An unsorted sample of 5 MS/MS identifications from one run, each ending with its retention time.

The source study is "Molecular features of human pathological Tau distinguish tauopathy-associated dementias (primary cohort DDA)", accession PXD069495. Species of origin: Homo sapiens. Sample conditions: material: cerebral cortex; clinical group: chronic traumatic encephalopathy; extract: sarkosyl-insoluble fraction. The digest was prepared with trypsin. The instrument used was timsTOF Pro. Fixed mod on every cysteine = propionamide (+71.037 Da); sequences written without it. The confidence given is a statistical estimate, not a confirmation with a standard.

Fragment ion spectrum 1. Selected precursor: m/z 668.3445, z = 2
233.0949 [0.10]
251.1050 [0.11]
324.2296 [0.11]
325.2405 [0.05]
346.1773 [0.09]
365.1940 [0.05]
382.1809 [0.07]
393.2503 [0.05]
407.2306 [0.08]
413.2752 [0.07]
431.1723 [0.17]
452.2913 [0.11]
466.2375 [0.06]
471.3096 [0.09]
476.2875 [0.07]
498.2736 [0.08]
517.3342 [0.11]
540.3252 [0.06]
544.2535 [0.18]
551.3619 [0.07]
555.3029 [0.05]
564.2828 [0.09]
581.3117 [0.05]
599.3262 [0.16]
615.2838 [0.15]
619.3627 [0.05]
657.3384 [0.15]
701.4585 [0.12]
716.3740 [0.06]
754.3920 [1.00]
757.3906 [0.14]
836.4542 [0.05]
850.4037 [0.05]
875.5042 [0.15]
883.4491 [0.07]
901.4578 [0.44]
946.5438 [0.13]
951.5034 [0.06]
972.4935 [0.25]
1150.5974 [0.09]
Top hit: YSIAFPLLCTH
Confidence in the match: 0.99
Assignments: 431.1723 (y3), 544.2535 (y4), 657.3384 (y5), 754.3920 (y6), 901.4578 (y7), 972.4935 (y8), 251.1050 (b2), 883.4491 (y7-H2O), 233.0949 (b2-H2O), 346.1773 (b3-H2O), 564.2828 (b5-H2O), 324.2296 (int(PLL)), 498.2736 (int(PLLC)), 599.3262 (int(PLLCT))
Recorded at 86.5 min

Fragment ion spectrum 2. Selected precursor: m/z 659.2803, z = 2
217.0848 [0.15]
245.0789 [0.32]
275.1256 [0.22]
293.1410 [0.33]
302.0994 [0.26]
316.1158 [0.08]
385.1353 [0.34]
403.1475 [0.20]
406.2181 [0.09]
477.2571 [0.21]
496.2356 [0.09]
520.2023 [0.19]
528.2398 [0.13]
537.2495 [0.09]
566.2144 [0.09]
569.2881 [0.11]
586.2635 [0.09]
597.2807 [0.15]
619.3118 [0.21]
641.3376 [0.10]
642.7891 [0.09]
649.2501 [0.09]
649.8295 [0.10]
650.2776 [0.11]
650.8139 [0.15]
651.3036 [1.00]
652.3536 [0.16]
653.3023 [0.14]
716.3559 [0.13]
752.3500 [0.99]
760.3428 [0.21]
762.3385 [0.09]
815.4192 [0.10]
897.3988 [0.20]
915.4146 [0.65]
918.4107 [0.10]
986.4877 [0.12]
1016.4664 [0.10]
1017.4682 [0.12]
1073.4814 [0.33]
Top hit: DEGTYTCALHH
Confidence in the match: 0.99
Assignments: 293.1410 (y2), 406.2181 (y3), 477.2571 (y4), 651.3036 (y5), 752.3500 (y6), 915.4146 (y7), 1016.4664 (y8), 1073.4814 (y9), 537.2495 (y9(2+)), 245.0789 (b2), 302.0994 (b3), 403.1475 (b4), 566.2144 (b5), 275.1256 (y2-H2O), 897.3988 (y7-H2O), 528.2398 (y9-H2O(2+)), 385.1353 (b4-H2O), 649.2501 (b6-H2O), 217.0848 (a2), 650.2776 (parent-H2O(2+)), 496.2356 (int(CALH)), 1017.4682 (y8 iso1)
Recorded at 25.0 min

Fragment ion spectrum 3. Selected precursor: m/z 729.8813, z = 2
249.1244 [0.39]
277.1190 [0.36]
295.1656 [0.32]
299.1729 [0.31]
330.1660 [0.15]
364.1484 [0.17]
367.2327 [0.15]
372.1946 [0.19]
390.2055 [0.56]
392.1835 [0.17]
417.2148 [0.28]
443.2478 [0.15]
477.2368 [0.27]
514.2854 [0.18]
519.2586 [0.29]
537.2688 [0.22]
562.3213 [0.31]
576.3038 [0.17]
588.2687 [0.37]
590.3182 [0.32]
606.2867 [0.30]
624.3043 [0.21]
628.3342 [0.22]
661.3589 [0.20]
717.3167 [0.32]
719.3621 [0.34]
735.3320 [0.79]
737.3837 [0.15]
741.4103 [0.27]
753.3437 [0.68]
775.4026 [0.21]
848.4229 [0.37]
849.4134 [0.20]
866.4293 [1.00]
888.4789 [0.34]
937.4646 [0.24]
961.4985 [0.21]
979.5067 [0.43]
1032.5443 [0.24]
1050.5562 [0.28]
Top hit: EFIFSELLANLY
Confidence in the match: 0.99
Assignments: 295.1656 (y2), 277.1190 (b2), 390.2055 (b3), 537.2688 (b4), 624.3043 (b5), 753.3437 (b6), 866.4293 (b7), 979.5067 (b8), 1050.5562 (b9), 392.1835 (y3-NH3), 576.3038 (y5-NH3), 372.1946 (b3-H2O), 519.2586 (b4-H2O), 606.2867 (b5-H2O), 735.3320 (b6-H2O), 848.4229 (b7-H2O), 961.4985 (b8-H2O), 1032.5443 (b9-H2O), 249.1244 (a2), 299.1729 (int(LAN)), 330.1660 (int(SEL)), 364.1484 (int(FSE)), 443.2478 (int(SELL)), 477.2368 (int(IFSE))
Recorded at 104.7 min

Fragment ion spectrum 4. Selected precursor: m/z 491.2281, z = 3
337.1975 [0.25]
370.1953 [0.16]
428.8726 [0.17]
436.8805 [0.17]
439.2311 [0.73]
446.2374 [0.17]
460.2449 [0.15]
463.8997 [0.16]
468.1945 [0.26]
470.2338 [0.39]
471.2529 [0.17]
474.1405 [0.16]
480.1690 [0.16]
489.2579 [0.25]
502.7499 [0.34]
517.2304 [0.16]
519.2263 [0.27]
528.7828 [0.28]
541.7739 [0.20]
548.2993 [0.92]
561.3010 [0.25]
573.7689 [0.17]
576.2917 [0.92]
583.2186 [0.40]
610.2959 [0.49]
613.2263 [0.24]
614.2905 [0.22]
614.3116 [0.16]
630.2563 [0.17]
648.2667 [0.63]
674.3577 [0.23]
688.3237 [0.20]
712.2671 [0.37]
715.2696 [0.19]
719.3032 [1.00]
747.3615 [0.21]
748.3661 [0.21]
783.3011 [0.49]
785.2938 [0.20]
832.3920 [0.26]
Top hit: STHLHLAEDCM[Oxidation]K
Confidence in the match: 0.99
Assignments: 468.1945 (y3), 583.2186 (y4), 712.2671 (y5), 783.3011 (y6), 517.2304 (y8(2+)), 573.7689 (y9(2+)), 439.2311 (b4), 576.2917 (b5), 502.7499 (b9(2+)), 519.2263 (y4-CH4SO), 648.2667 (y5-CH4SO), 719.3032 (y6-CH4SO), 832.3920 (y7-CH4SO), 541.7739 (y9-CH4SO(2+)), 548.2993 (a5), 489.2579 (int(THLH))
Recorded at 23.4 min

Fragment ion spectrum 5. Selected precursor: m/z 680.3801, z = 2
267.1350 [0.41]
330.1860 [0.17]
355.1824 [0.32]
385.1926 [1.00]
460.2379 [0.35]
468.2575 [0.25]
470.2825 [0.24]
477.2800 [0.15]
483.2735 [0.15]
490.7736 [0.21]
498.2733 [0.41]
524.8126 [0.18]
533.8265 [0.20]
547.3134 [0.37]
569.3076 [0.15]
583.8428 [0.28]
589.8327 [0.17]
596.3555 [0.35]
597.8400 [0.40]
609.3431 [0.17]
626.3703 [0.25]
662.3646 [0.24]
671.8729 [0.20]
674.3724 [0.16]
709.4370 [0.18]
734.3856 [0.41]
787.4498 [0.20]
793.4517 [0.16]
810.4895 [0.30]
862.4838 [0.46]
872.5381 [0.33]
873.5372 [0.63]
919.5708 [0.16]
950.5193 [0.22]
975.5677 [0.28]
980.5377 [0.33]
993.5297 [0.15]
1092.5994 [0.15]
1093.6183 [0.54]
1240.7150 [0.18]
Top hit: CPLLKPWALTF
Confidence in the match: 0.99
Assignments: 267.1350 (y2), 734.3856 (y6), 862.4838 (y7), 975.5677 (y8), 385.1926 (b3), 498.2733 (b4), 626.3703 (b5), 980.5377 (b8), 490.7736 (b8(2+)), 1093.6183 (b9), 547.3134 (b9(2+)), 597.8400 (b10(2+)), 609.3431 (b5-NH3), 470.2825 (a4), 671.8729 (parent-NH3(2+)), 468.2575 (int(PWAL)), 483.2735 (int(KPWA)), 569.3076 (int(PWALT))
Recorded at 91.8 min